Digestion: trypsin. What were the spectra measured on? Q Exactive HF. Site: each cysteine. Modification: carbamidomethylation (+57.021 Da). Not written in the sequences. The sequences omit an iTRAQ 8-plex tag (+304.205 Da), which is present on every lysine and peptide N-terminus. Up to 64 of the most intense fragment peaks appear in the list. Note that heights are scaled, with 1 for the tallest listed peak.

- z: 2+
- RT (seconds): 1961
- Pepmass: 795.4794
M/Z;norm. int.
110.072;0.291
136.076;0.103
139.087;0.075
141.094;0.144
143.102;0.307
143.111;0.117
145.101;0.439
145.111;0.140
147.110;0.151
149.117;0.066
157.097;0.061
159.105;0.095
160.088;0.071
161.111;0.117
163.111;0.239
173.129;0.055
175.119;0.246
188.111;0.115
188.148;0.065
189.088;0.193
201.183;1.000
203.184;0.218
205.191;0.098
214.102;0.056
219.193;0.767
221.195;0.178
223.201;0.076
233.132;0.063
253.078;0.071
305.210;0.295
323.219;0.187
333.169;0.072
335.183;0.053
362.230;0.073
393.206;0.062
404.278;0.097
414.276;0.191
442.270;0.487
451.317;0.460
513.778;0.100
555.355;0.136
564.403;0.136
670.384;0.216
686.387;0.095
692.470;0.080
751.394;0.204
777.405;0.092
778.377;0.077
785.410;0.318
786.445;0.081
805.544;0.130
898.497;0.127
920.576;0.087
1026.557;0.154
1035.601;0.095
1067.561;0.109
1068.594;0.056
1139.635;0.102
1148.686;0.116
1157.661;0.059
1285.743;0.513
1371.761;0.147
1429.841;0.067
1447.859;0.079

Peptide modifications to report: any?
Reportable modification: yes; deamidation on N3.

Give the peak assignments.
451.317 (y(1) +K) | 564.403 (y(2) +L) | 692.470 (y(3) +Q) | 805.544 (y(4) +I) | 920.576 (y(5) +D) | 1035.601 (y(6) +N(deam)) | 1148.686 (y(7) +L) | 442.270 (b(1) +H) | 555.355 (b(2) +L) | 670.384 (b(3) +N(deam)) | 785.410 (b(4) +D) | 393.206 (b(4)++) | 898.497 (b(5) +I) | 1026.557 (b(6) +Q) | 513.778 (b(6)++) | 1139.635 (b(7) +L) | 414.276 (a(1)) | 110.072 (imm H)

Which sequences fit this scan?
HLN(deam)DIQLK - 0.99